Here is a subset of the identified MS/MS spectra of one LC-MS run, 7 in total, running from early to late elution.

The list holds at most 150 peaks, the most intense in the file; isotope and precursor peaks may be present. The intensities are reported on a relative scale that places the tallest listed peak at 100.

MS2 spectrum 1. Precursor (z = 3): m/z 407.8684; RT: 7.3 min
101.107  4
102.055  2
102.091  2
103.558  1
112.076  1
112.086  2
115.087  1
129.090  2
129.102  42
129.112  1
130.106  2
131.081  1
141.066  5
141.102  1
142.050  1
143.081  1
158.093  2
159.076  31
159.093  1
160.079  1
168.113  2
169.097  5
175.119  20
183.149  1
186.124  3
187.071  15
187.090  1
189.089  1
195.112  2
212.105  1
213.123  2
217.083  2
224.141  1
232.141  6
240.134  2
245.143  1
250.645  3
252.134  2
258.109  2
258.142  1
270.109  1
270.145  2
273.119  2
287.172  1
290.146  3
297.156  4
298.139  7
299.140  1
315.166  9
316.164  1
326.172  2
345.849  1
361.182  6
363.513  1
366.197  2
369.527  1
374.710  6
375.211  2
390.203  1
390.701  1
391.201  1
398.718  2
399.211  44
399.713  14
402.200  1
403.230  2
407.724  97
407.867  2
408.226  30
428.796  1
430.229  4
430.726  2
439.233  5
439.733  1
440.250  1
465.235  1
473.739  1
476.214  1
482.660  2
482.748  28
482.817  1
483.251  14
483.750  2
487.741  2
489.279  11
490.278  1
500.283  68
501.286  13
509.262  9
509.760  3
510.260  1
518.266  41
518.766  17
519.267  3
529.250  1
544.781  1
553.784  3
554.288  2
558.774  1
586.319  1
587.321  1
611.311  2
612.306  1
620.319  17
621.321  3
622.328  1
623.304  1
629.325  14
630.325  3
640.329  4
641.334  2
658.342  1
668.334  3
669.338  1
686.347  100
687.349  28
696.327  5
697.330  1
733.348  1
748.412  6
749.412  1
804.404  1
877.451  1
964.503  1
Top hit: DAASEKMKEGR, near certain, 99%
Molecular formula: C48H84N16O19S
Error: +1.2 ppm
Explained intensity: 33%
Neutral mass: 1220.583 Da
Ions assigned: y1 = 175.12; y2 = 232.14; y3 = 361.18; y4 = 489.28; y4++ = 245.14; y5 = 620.32; y6 = 748.41; y6++ = 374.71; y7 = 877.45; y7++ = 439.23; y8++ = 482.75; y9++ = 518.27; y9+++ = 345.85; y10++ = 553.78; y10+++ = 369.53; b2 = 187.07; b3 = 258.11; y1-NH3 = 158.09; y6-NH3++ = 366.20; y7-H2O++ = 430.23; y8-H2O++ = 473.74; y9-H2O++ = 509.26; y10-H2O++ = 544.78; a2 = 159.08; p+++ = 407.87; internal SEKM = 476.21; imm K = 101.11; imm E = 102.06; imm R-NH3 = 112.09; imm R = 129.11; a2 isotope = 160.08; y6++ isotope = 375.21; y7++ isotope = 439.73; y8++ isotope = 483.25; y8++ 2nd isotope = 483.75; y4 isotope = 490.28; y9-H2O++ isotope = 509.76; y9-H2O++ 2nd isotope = 510.26; y9++ isotope = 518.77; y9++ 2nd isotope = 519.27; y10++ isotope = 554.29; y5 isotope = 621.32; y5 2nd isotope = 622.33; y6 isotope = 749.41
Likely interfering peptide: KGEPIDR, charge 2, m/z 407.73; its peaks: b2 = 186.12; y2 = 290.15; b3 = 315.17; y3 = 403.23; y4 = 500.28; y5 = 629.33; b6 = 640.33; y6 = 686.35

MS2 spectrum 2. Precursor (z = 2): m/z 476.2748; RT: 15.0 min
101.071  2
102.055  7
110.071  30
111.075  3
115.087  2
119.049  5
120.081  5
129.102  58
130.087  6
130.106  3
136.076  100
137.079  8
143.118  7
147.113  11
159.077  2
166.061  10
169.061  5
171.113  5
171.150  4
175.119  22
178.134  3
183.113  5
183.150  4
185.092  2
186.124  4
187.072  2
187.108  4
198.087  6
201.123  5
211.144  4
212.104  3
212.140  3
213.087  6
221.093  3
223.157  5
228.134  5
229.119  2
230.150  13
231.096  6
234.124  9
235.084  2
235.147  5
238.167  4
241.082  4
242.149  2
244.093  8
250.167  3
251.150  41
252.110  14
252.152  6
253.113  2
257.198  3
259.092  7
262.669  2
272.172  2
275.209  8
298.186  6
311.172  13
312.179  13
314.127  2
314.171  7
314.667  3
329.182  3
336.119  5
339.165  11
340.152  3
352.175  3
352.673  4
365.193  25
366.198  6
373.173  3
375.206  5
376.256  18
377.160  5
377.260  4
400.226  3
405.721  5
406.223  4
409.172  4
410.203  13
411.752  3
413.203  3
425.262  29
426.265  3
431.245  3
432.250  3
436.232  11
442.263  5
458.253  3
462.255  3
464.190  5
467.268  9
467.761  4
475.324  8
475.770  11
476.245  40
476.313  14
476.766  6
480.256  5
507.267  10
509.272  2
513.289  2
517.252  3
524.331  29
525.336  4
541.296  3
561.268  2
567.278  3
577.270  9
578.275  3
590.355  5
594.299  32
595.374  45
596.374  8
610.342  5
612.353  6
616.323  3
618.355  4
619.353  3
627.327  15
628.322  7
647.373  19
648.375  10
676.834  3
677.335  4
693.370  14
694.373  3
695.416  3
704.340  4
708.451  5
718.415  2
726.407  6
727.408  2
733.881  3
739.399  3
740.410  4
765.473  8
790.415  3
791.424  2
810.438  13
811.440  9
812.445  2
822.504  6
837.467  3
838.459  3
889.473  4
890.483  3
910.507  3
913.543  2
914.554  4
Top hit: EGGLAVIHR, near certain, 99%
Molecular formula: C41H70N14O12
Error: +5.5 ppm
Explained intensity: 24%
Neutral mass: 950.535 Da
Ions assigned: y1 = 175.12; y2 = 312.18; y3 = 425.26; y4 = 524.33; y4++ = 262.67; y5 = 595.37; y5++ = 298.19; y6 = 708.45; y7 = 765.47; y8 = 822.50; y8++ = 411.75; b2 = 187.07; b3 = 244.09; b2-H2O = 169.06; b4-H2O = 339.17; b5-H2O = 410.20; b6-H2O = 509.27; a1 = 102.06; a2 = 159.08; p-H2O++ = 467.27; p-NH3++ = 467.76; internal GGL = 228.13; internal GLA = 242.15; imm H = 110.07; imm H isotope = 111.08; y3 isotope = 426.27; y4 isotope = 525.34; y5 isotope = 596.37
Likely interfering peptide: LHNPDYGKKPSEVVYGDVTKK, charge 5, m/z 475.65; its peaks: y1 = 147.11; b2 = 251.15; y2 = 275.21; b3 = 365.19; y3 = 376.26; y4 = 475.32; b5 = 577.27; y5 = 590.36; y6 = 647.37; y7 = 810.44

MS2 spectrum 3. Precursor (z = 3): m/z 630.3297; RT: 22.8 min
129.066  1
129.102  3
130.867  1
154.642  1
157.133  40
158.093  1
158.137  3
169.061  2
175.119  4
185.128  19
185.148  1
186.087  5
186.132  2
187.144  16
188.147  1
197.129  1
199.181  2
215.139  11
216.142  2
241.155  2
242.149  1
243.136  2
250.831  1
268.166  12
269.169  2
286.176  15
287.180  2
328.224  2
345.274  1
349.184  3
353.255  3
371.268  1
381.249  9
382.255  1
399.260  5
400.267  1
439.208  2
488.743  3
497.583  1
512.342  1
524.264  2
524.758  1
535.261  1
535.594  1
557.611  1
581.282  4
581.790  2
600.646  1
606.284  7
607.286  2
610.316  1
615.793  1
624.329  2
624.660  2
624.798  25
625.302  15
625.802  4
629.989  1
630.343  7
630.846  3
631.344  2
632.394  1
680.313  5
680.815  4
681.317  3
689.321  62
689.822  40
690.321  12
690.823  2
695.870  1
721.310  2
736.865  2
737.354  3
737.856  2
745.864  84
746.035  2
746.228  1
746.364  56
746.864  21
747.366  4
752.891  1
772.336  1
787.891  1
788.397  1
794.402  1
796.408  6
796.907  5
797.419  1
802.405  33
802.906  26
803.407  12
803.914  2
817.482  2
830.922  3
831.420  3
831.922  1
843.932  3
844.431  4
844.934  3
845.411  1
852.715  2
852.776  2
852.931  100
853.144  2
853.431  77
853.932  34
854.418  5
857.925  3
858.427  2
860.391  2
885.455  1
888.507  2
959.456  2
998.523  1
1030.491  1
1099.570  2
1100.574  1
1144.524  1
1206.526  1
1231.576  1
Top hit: AITLIESNAVRDQESSR, near certain, 99%
Molecular formula: C77H133N25O30
Error: +1.2 ppm
Explained intensity: 90%
Neutral mass: 1887.967 Da
Ions assigned: y1 = 175.12; y3 = 349.18; y5 = 606.28; y6 = 721.31; y7++ = 439.21; y8++ = 488.74; y9++ = 524.26; y10++ = 581.28; y11++ = 624.80; y12++ = 689.32; y13++ = 745.86; y14++ = 802.41; y15++ = 852.93; b2 = 185.13; b3 = 286.18; b4 = 399.26; b5 = 512.34; b16++ = 857.93; y1-NH3 = 158.09; y7-NH3 = 860.39; y8-NH3 = 959.46; y9-NH3 = 1030.49; y10-NH3 = 1144.52; y11-NH3 = 1231.58; y11-H2O++ = 615.79; y12-H2O++ = 680.31; y13-H2O++ = 736.87; y13-NH3++ = 737.35; y15-H2O++ = 843.93; b3-H2O = 268.17; b4-H2O = 381.25; a2 = 157.13; p-H2O+++ = 624.33; internal NA = 186.09; internal IT-CO = 187.14; internal IT-H2O = 197.13; internal IT = 215.14; internal IE = 243.14; internal ITL = 328.22; a2 isotope = 158.14; b2 isotope = 186.13; internal IT-CO isotope = 188.15; internal IT isotope = 216.14; b3-H2O isotope = 269.17; b3 isotope = 287.18; b4-H2O isotope = 382.26; b4 isotope = 400.27; y5 isotope = 607.29; p-H2O+++ isotope = 624.66; y11++ isotope = 625.30; y11++ 2nd isotope = 625.80; y12-H2O++ isotope = 680.82; y12-H2O++ 2nd isotope = 681.32; y12++ isotope = 689.82; y12++ 2nd isotope = 690.32; y12++ 3rd isotope = 690.82; y13-NH3++ isotope = 737.86; y13++ isotope = 746.36; y13++ 2nd isotope = 746.86; y13++ 3rd isotope = 747.37; y14++ isotope = 802.91; y14++ 2nd isotope = 803.41; y14++ 3rd isotope = 803.91; y15-H2O++ isotope = 844.43; y15-H2O++ 2nd isotope = 844.93; y15++ isotope = 853.43; y15++ 2nd isotope = 853.93; b16++ isotope = 858.43

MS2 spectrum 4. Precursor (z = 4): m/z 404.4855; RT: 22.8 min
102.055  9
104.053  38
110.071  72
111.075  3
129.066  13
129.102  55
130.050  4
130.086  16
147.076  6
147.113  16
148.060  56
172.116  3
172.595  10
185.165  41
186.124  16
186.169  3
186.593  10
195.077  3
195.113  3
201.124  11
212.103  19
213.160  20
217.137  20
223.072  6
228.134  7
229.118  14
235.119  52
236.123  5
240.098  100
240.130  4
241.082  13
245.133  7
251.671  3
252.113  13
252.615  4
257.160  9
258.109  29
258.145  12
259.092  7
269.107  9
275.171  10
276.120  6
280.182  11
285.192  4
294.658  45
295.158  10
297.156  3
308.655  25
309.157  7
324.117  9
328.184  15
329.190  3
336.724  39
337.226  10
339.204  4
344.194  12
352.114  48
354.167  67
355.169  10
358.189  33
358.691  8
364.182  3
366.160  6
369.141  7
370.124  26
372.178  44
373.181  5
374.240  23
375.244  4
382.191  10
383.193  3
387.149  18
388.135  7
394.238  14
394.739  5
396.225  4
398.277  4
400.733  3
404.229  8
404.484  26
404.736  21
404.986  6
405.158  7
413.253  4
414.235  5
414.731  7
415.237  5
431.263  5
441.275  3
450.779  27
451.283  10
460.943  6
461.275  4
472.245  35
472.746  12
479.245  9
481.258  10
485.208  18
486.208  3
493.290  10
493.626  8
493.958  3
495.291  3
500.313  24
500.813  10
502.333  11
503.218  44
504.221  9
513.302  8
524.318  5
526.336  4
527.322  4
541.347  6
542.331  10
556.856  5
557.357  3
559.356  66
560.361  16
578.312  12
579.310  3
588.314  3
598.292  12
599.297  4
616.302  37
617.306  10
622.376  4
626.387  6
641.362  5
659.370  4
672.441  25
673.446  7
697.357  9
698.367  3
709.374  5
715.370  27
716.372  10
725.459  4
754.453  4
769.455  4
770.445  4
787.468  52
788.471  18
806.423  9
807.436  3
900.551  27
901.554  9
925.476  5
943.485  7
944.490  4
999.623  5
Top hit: HPHMIVLDLGKVQK, near certain, 99%
Molecular formula: C73H123N21O18S
Error: +3.3 ppm
Explained intensity: 73%
Neutral mass: 1613.913 Da
Ions assigned: y1 = 147.11; y2 = 275.17; y3 = 374.24; y4 = 502.33; y4++ = 251.67; y5 = 559.36; y5++ = 280.18; y6 = 672.44; y6++ = 336.72; y7 = 787.47; y7++ = 394.24; y8 = 900.55; y8++ = 450.78; y9 = 999.62; y9++ = 500.31; y10++ = 556.86; y11++ = 622.38; y12+++ = 460.94; y13+++ = 493.29; b2 = 235.12; b3 = 372.18; b3++ = 186.59; b4 = 503.22; b4++ = 252.11; b5 = 616.30; b5++ = 308.66; b6 = 715.37; b6++ = 358.19; b7++ = 414.73; b8 = 943.49; b8++ = 472.25; y1-H2O = 129.10; y1-NH3 = 130.09; y2-H2O = 257.16; y2-NH3 = 258.15; y5-NH3 = 542.33; y7-H2O = 769.46; y7-NH3 = 770.45; b3-H2O = 354.17; b4-H2O = 485.21; b5-H2O = 598.29; b6-H2O = 697.36; b8-H2O = 925.48; p++++ = 404.48; internal IV-CO = 185.17; internal GK = 186.12; internal LD-CO = 201.12; internal IV = 213.16; internal MI-CO = 217.14; internal VQ = 228.13; internal LD = 229.12; internal MI = 245.13; internal HM = 269.11; internal GKV = 285.19; internal VLD = 328.18; internal PHM = 366.16; internal HMI = 382.19; internal LGKV = 398.28; internal GKVQ = 413.25; internal DLGK = 414.24; internal PHMI = 479.25; internal HMIV = 481.26; internal PHMIV = 578.31; imm M = 104.05; imm H = 110.07; imm H isotope = 111.08; internal IV-CO isotope = 186.17; b2 isotope = 236.12; b4++ isotope = 252.62; b5++ isotope = 309.16; internal VLD isotope = 329.19; y6++ isotope = 337.23; b3-H2O isotope = 355.17; b6++ isotope = 358.69; b3 isotope = 373.18; y3 isotope = 375.24; internal HMI isotope = 383.19; y7++ isotope = 394.74; p++++ isotope = 404.74; p++++ 2nd isotope = 404.99; b7++ isotope = 415.24; y8++ isotope = 451.28; y12+++ isotope = 461.28; b8++ isotope = 472.75; b4-H2O isotope = 486.21; y13+++ isotope = 493.63; y13+++ 2nd isotope = 493.96; y9++ isotope = 500.81; b4 isotope = 504.22; y10++ isotope = 557.36; y5 isotope = 560.36; internal PHMIV isotope = 579.31; b5-H2O isotope = 599.30; b5 isotope = 617.31; y6 isotope = 673.45; b6 isotope = 716.37; y7 isotope = 788.47; y8 isotope = 901.55; b8 isotope = 944.49

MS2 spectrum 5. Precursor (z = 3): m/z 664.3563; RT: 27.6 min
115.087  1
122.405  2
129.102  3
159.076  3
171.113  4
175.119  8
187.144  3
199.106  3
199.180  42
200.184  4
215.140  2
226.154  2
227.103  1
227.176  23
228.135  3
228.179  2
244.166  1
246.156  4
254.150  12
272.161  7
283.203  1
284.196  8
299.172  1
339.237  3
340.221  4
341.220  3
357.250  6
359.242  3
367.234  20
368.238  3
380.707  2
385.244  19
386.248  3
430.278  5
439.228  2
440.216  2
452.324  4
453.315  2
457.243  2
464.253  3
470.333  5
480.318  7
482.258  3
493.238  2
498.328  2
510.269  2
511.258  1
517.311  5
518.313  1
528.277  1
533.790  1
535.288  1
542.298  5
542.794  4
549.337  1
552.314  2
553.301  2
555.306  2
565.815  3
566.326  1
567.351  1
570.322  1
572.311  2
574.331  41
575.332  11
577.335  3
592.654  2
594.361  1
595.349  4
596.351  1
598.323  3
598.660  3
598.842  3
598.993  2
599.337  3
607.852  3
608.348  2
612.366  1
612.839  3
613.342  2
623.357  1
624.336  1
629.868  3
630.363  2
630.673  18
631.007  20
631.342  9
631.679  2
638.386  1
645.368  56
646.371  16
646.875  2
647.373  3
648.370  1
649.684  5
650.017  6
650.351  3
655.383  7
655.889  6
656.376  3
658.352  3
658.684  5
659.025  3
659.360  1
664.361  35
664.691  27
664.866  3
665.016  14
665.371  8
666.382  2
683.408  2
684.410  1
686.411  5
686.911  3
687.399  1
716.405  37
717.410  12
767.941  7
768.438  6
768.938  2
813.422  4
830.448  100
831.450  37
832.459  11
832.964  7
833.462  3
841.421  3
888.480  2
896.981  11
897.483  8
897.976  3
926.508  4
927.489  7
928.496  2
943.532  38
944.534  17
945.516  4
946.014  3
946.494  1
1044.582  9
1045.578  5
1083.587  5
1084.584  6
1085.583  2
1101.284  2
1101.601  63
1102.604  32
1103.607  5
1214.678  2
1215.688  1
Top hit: TPEEYLKKLEAAGETRR, very likely, 90%
Molecular formula: C86H143N25O29
Error: -0.6 ppm
Explained intensity: 19%
Neutral mass: 1990.047 Da
Ions assigned: y1 = 175.12; y7++ = 380.71; y10++ = 565.82; y11++ = 629.87; y12++ = 686.41; y13++ = 767.94; y14+++ = 555.31; y15++ = 896.98; y15+++ = 598.32; y16++ = 945.52; y16+++ = 630.67; b2 = 199.11; y15-NH3++ = 888.48; b9-H2O = 1084.58; a2 = 171.11; p-H2O+++ = 658.35; p-NH3+++ = 658.68; p+++ = 664.36; y15+++ isotope = 598.66; y15+++ 2nd isotope = 598.99; y16+++ isotope = 631.01; y16+++ 2nd isotope = 631.34; y16+++ 3rd isotope = 631.68; p+++ isotope = 664.69; y12++ isotope = 686.91; y13++ isotope = 768.44; y13++ 2nd isotope = 768.94; y15++ isotope = 897.48; y16++ isotope = 946.01; b9-H2O isotope = 1085.58
Likely interfering peptide: LLGTINAAGSALAR, charge 2, m/z 664.39; its peaks: b2 = 227.18; y2 = 246.16; b3 = 284.20; y3 = 359.24; b4 = 385.24; y4 = 430.28; b5 = 498.33; y5 = 517.31; y6 = 574.33; y7 = 645.37; b7 = 683.41; y8 = 716.41; y9 = 830.45; y10 = 943.53; y11 = 1044.58; y12 = 1101.60

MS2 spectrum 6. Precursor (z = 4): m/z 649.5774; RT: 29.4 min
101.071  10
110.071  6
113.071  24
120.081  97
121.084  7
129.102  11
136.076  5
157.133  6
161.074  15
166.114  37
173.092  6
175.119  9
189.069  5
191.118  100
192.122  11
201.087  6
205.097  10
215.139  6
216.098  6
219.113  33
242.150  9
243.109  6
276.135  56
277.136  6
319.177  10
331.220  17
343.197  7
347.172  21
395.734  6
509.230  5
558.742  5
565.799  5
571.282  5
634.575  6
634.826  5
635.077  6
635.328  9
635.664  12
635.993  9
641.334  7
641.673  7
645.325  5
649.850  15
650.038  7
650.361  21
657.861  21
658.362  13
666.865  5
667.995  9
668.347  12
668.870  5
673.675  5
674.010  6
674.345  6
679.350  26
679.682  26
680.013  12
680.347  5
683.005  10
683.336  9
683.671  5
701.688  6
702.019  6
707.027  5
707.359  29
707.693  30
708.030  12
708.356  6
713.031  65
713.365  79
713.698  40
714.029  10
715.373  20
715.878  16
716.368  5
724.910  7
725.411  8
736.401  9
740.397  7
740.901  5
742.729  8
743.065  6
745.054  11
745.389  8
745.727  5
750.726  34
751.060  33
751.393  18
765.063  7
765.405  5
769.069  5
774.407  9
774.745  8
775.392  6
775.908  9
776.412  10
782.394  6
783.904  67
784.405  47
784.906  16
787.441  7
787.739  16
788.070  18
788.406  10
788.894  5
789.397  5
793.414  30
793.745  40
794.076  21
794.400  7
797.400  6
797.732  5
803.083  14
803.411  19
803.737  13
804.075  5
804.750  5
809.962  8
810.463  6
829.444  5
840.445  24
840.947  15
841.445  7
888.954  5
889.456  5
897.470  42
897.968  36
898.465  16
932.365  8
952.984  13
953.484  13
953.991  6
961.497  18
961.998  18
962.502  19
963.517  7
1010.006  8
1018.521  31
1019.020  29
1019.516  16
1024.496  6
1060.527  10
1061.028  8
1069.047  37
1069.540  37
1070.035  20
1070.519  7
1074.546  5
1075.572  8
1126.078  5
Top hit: GMDGDYRHIAFGSILGDDRKPFK, very likely, 90%
Molecular formula: C115H175N33O34S
Error: +4.0 ppm
Explained intensity: 12%
Neutral mass: 2594.280 Da
Ions assigned: y6++ = 395.73; y9 = 1075.57; y12++ = 666.87; y13++ = 740.40; y14++ = 775.91; y21+++ = 803.08; b2 = 189.07; b8 = 932.37; b10++ = 558.74; y1-H2O = 129.10; y12-H2O++ = 657.86; a2 = 161.07; p-NH3++++ = 645.33; imm H = 110.07; imm F = 120.08; imm Y = 136.08; imm F isotope = 121.08; y12-H2O++ isotope = 658.36; y13++ isotope = 740.90; y14++ isotope = 776.41; y21+++ isotope = 803.41

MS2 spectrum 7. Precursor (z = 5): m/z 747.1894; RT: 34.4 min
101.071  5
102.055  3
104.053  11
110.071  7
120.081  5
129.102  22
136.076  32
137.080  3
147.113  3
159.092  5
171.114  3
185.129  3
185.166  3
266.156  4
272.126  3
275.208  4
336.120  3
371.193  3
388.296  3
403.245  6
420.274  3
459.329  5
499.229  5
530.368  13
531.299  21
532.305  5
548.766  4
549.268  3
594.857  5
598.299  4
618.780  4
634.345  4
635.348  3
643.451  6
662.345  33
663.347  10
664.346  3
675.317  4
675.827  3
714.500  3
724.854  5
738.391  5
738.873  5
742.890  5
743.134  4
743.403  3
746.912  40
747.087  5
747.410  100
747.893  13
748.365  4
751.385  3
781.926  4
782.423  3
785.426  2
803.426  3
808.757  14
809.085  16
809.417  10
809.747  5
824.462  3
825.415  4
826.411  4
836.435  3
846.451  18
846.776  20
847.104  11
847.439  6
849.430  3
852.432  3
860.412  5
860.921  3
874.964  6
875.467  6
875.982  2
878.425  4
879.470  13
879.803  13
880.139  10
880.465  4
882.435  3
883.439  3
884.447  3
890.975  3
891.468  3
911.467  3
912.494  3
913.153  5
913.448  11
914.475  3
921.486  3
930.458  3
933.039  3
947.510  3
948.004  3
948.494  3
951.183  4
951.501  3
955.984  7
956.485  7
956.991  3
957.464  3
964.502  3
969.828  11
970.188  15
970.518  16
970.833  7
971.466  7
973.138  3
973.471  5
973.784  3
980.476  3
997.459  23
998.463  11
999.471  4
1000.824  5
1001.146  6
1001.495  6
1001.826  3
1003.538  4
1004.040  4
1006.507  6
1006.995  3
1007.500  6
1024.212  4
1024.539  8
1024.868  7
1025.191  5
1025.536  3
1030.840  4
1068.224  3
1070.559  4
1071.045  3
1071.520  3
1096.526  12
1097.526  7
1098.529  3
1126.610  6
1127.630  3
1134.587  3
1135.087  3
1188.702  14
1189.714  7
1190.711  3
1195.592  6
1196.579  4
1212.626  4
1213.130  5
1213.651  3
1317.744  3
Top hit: RFVQMYGDVVLGVQKTPDEDHEPFETAIAAIKK, near certain, 99%
Molecular formula: C168H263N43O51S
Error: +2.1 ppm
Explained intensity: 52%
Neutral mass: 3730.911 Da
Ions assigned: y1 = 147.11; y2 = 275.21; y3 = 388.30; y4 = 459.33; y5 = 530.37; y6 = 643.45; y7 = 714.50; y11 = 1188.70; y11++ = 594.86; y12 = 1317.74; y14++ = 785.43; y17++ = 955.98; y18++ = 1006.51; y19++ = 1070.56; y20++ = 1134.59; y22++ = 1212.63; y22+++ = 808.76; y23+++ = 846.45; y24+++ = 879.47; y25+++ = 912.49; y27+++ = 969.83; y28+++ = 1024.21; b3 = 403.25; b4 = 531.30; b4++ = 266.16; b5 = 662.35; b6 = 825.42; b7 = 882.44; b8 = 997.46; b8++ = 499.23; b9 = 1096.53; b9++ = 548.77; b10 = 1195.59; b10++ = 598.30; b25+++ = 973.14; y1-H2O = 129.10; b17-NH3++ = 951.50; internal LG = 171.11; internal AI = 185.13; internal GDV = 272.13; internal YGD = 336.12; internal GDVV = 371.19; imm Q = 101.07; imm E = 102.06; imm M = 104.05; imm H = 110.07; imm F = 120.08; imm Y = 136.08; imm Y isotope = 137.08; b4 isotope = 532.31; b9++ isotope = 549.27; b5 isotope = 663.35; b5 2nd isotope = 664.35; y22+++ isotope = 809.09; y22+++ 2nd isotope = 809.42; y22+++ 3rd isotope = 809.75; b6 isotope = 826.41; y24+++ isotope = 879.80; y24+++ 2nd isotope = 880.14; b7 isotope = 883.44; b7 2nd isotope = 884.45; y17++ isotope = 956.49; y17++ 2nd isotope = 956.99; b25+++ isotope = 973.47; b8 isotope = 998.46; b8 2nd isotope = 999.47; y28+++ isotope = 1024.54; y28+++ 2nd isotope = 1024.87; b9 isotope = 1097.53; b9 2nd isotope = 1098.53; y20++ isotope = 1135.09; y11 isotope = 1189.71; y11 2nd isotope = 1190.71; y22++ isotope = 1213.13

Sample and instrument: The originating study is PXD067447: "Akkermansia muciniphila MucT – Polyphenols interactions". Organism: Akkermansia muciniphila ATCC BAA-835. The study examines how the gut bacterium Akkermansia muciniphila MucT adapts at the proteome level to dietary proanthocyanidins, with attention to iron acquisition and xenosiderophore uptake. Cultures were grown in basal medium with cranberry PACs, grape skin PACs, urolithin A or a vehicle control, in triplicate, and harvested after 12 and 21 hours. Sample details: strain: MucT (ATCC BAA-835); material: cells; medium: basal medium; treatment: vehicle control; time: 21 h. For digestion, trypsin was used. Acquisition: HCD on Orbitrap Exploris 480.